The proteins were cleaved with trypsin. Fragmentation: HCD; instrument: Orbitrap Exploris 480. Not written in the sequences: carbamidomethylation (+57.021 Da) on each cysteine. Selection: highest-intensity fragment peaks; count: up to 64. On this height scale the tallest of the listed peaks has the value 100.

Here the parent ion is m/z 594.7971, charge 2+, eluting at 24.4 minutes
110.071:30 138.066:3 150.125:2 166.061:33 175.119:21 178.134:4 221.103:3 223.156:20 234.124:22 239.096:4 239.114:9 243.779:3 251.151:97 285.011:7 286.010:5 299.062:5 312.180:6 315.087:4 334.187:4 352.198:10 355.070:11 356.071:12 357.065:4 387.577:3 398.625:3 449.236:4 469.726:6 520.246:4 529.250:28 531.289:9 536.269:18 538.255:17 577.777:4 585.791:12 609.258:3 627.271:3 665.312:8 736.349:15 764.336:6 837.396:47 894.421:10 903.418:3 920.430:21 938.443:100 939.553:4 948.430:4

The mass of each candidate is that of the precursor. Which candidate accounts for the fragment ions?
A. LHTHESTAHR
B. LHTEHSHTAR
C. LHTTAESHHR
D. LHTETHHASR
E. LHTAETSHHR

C

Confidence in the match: 0.99
Assigned peaks: 938.443 is y8+ | 251.151 is b2+ | 837.396 is y7+ | 110.071 is imm H | 529.250 is y9-H2O++ | 175.119 is y1+ | 920.430 is y8-H2O+ | 223.156 is a2+ | 536.269 is y4+ | 538.255 is y9++ | 736.349 is y6+ | 585.791 is p-H2O++ | 352.198 is b3+ | 239.114 is HT internal | 665.312 is y5+ | 469.726 is y8++ | 312.180 is y2+ | 449.236 is y3+ | 334.187 is b3-H2O+ | 221.103 is HT-H2O internal